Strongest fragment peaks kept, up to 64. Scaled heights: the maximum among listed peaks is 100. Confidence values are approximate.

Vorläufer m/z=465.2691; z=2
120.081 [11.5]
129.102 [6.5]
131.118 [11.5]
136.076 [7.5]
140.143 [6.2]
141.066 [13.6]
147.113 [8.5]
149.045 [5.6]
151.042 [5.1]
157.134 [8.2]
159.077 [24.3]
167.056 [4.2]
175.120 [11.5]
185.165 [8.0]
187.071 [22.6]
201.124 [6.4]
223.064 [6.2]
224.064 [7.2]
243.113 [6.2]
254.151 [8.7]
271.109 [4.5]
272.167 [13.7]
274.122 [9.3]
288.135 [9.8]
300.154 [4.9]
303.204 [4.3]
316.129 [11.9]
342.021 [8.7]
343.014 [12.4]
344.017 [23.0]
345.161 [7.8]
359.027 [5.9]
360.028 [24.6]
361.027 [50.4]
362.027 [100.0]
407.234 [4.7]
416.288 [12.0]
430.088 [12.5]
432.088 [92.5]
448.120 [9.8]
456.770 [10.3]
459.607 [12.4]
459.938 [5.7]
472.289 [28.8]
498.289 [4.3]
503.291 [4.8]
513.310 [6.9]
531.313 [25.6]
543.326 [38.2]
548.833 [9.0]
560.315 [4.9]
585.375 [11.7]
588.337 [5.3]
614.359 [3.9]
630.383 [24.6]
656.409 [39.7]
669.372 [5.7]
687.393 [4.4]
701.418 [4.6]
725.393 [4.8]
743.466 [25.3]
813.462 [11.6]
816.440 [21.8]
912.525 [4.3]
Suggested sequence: GELVDLGVK
Certainty: 99%
Formula: C41H72N10O14; Calculated mass: 928.5229 Da; Mass error: +0.8 ppm; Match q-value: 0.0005; Order not shown by the fragments: G1-E2, G7-V8
Ion assignments:
129.102,y1-H2O
147.113,y1
159.077,a2
187.071,b2
300.154,b3
303.204,y3
416.288,y4
531.313,y5
630.383,y6
743.466,y7

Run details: Protein digestion was performed with trypsin. Precursors were fragmented using HCD; instrument: LTQ Orbitrap Elite.